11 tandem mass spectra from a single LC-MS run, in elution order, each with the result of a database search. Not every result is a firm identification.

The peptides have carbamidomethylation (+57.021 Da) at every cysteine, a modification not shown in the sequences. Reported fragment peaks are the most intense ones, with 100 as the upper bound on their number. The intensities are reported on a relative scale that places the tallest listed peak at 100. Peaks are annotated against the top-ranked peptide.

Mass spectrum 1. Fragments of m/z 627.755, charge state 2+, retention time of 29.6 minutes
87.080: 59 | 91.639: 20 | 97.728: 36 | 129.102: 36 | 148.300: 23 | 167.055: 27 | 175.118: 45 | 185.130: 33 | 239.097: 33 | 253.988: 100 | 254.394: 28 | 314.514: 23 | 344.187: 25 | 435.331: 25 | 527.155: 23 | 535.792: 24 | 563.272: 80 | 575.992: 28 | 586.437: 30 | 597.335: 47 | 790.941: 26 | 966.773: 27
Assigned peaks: none
Top candidate: unknown

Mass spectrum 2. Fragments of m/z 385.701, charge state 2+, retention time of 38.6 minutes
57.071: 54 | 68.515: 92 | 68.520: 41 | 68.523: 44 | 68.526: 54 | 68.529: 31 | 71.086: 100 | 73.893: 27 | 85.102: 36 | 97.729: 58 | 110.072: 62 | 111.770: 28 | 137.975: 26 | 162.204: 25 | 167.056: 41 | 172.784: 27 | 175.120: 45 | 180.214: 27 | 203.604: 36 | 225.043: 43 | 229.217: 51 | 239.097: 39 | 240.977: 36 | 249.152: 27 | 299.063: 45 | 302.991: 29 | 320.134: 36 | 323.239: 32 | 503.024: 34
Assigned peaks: none
Top candidate: unknown

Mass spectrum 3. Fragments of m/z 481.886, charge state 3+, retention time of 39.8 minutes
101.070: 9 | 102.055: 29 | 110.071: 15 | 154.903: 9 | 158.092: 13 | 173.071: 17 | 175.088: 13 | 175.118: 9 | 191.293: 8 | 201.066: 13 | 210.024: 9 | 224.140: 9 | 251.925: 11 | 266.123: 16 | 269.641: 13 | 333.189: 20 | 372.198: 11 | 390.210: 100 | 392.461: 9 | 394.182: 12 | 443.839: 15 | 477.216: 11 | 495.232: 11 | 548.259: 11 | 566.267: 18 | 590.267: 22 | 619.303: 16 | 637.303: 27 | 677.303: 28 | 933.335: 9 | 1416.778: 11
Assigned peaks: none
Top candidate: no confident match

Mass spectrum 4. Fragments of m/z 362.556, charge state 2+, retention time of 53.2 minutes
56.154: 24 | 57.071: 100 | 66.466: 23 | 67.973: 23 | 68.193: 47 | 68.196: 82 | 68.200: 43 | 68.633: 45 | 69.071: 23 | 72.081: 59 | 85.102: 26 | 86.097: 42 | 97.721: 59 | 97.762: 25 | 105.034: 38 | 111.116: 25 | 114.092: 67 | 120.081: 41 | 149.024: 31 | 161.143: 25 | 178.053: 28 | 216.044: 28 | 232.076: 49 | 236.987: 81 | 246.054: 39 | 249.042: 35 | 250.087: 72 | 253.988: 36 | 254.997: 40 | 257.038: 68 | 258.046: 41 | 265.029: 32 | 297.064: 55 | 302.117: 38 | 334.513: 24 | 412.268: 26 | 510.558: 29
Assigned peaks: none
Top candidate: none found

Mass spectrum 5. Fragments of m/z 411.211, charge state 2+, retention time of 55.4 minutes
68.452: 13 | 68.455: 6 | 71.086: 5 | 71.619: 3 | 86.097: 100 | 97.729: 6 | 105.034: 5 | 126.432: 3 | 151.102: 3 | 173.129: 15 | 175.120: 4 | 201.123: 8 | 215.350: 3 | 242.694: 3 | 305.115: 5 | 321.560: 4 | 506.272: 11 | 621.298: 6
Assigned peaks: 175.120 y1 | 506.272 y4 | 621.298 y5 | 201.123 b2 | 173.129 a2 | 86.097 immonium L/I
Top candidate: LSDSPFR
Estimated probability: 50%

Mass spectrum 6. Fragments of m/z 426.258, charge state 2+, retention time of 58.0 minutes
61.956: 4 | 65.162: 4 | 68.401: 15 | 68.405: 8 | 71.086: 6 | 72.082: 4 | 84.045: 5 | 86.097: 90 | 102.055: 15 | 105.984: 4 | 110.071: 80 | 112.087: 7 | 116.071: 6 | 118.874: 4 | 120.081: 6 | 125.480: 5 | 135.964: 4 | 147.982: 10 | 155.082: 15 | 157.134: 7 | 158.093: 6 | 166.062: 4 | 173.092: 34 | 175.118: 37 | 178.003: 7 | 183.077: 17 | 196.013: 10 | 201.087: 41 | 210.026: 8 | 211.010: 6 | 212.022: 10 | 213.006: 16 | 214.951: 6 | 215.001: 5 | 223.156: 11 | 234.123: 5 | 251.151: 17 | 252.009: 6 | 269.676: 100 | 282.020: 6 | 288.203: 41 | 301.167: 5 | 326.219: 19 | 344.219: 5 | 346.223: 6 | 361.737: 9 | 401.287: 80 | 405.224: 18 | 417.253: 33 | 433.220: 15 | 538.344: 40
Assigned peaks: 175.118 y1 | 288.203 y2 | 401.287 y3 | 538.344 y4 | 269.676 y4^2 | 326.219 y5^2 | 361.737 y6^2 | 201.087 b2 | 158.093 y1-NH3 | 183.077 b2-H2O | 433.220 b4-H2O | 102.055 a1 | 173.092 a2 | 417.253 precursor-H2O^2 | 223.156 internal LH-CO | 251.151 internal LH | 84.045 immonium E-H2O | 86.097 immonium L/I | 110.071 immonium H | 112.087 immonium R-NH3
Top candidate: EALHLLR
Estimated probability: 95%
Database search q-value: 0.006
Protein match: Uncharacterized protein (CHLRE_14g615450v5, A0A2K3CXJ4)

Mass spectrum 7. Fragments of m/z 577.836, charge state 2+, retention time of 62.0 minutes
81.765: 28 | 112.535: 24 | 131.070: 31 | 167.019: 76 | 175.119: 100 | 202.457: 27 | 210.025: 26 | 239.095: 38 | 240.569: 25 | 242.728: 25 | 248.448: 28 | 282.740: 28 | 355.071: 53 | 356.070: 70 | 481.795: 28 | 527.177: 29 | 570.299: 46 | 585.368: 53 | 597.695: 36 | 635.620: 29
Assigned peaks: 175.119 y1 | 585.368 y5 | 570.299 b5
Top candidate: RQAVDISPLR
Estimated probability: 60%

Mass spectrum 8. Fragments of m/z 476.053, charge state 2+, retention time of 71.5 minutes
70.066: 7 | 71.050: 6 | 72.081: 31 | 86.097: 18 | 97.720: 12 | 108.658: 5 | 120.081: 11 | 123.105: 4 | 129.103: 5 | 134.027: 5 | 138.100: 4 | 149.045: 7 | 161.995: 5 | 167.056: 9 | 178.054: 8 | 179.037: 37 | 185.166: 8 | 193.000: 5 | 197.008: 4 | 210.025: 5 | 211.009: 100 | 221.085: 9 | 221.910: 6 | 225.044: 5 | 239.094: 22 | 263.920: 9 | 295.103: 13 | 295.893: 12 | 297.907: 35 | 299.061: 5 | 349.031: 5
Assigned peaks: none
Top candidate: unidentified

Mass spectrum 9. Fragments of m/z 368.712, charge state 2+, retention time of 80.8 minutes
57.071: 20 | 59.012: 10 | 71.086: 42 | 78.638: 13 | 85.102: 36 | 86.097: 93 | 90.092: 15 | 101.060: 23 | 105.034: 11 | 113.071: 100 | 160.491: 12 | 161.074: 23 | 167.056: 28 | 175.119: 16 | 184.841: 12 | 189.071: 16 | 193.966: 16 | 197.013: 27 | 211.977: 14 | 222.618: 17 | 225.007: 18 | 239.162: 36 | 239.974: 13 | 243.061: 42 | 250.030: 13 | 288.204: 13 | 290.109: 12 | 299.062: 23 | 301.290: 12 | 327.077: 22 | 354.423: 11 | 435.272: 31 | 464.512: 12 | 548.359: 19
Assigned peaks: none
Top candidate: no peptide assigned

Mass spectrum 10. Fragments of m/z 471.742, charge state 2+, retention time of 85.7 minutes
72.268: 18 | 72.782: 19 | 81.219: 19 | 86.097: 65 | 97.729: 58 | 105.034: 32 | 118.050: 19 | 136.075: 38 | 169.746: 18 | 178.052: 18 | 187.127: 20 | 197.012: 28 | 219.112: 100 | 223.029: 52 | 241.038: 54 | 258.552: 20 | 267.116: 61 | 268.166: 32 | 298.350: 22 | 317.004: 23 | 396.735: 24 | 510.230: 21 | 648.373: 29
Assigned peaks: none
Top candidate: unidentified

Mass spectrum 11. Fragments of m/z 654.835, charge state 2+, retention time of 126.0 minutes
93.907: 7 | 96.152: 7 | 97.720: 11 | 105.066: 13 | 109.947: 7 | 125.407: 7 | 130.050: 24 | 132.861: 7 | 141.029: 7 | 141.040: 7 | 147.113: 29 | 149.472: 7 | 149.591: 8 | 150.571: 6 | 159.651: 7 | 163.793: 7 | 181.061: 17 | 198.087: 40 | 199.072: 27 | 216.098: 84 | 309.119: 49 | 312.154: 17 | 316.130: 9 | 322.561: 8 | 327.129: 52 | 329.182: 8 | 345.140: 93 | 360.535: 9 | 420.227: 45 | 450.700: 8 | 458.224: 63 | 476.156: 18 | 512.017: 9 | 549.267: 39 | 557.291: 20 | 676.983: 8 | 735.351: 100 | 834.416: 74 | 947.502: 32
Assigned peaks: none
Top candidate: no confident match

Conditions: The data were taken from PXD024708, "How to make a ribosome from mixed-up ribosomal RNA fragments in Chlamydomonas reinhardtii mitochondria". Organism of origin: Chlamydomonas reinhardtii. The study characterises the mitochondrial ribosome of the green alga Chlamydomonas reinhardtii by biochemistry, cryo-EM, cryo-ET and amiRNA knockdowns. Mitoribosomes were isolated from purified mitochondria by sucrose density gradients, and gradient fractions were analysed by nanoLC-MS/MS to identify their protein composition. Only one run is deposited here. Peptides were produced with trypsin as the protease. The spectra were recorded on Q Exactive.